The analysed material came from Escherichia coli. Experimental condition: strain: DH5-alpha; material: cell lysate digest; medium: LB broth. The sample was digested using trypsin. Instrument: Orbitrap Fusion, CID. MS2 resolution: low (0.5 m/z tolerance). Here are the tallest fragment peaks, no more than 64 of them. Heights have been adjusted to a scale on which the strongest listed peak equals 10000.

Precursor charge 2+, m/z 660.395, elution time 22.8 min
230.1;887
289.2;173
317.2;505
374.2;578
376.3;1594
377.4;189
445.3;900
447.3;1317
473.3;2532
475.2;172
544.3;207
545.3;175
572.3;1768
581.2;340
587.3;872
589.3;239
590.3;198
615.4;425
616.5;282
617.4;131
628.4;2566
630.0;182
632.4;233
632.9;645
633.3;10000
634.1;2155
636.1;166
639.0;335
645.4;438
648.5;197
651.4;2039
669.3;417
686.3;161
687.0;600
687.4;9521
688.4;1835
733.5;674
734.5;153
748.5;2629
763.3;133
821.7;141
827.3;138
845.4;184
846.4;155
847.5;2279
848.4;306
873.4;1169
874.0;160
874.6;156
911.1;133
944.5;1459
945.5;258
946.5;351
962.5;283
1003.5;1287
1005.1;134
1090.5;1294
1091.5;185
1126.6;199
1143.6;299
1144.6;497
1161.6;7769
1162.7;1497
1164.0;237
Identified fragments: 376.3 y1+ +K[+229.1629] | 447.3 y2+ +A | 633.3 y3+ +W | 748.5 y4+ +D | 847.5 y5+ +V | 946.5 y6+ +V | 1003.5 y7+ +G | 317.2 b1+ +[+229.1629]-S | 374.2 b2+ +G | 473.3 b3+ +V | 572.3 b4+ +V | 687.4 b5+ +D | 873.4 b6+ +W | 944.5 b7+ +A | 615.4 y3-H2O+ | 669.3 b5-H2O+ | 445.3 a3+ | 544.3 a4+ | 651.4 p-H2O++ | 377.4 y1+ 13C | 634.1 y3+ 13C | 688.4 b5+ 13C | 848.4 y5+ 13C | 945.5 b7+ 13C
Best match: [+229.1629]-SGVVDWAK[+229.1629]
Confidence: 99%
Alternative assignments: none found
PTMs: a TMT 6/10/11-plex tag on the N-terminus and a TMT 6/10/11-plex tag on K8; Calculated monoisotopic mass: 1318.7651 Da; Share of listed intensity explained: 66%; Backbone bonds with an ion: 7 of 7; Species: Escherichia coli; Measured neutral mass: 1318.775 Da; Residues the ladder does not order: none